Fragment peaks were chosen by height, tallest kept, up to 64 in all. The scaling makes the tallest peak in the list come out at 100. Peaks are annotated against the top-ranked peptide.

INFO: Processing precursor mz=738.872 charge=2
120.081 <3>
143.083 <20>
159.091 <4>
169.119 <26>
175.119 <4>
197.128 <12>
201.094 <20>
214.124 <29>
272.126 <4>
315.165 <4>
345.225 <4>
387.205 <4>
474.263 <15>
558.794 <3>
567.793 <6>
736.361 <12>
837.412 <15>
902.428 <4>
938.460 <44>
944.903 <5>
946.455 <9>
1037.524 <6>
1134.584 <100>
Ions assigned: {"y10": 1134.58, "y8": 938.46, "b2": 143.08, "y7": 837.41, "y4": 474.26, "PV internal": 197.13, "y6": 736.36, "y9": 1037.52, "y10++": 567.79, "y3": 345.23, "y1": 175.12, "AAE internal": 272.13, "y10-H2O++": 558.79, "immonium F": 120.08}
Proposed sequence: AAAEPVTTFDEGLR, 0.99
Molecular formula: C64H101N17O23 | Matched intensity: 70% | Organism: Brucella abortus | Measured neutral mass: 1475.729 Da

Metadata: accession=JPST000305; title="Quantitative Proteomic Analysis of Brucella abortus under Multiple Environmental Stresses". Organism: Brucella abortus. The sample: strain: 104-M; material: cells. The sample was digested using trypsin. Acquisition was done on Q Exactive.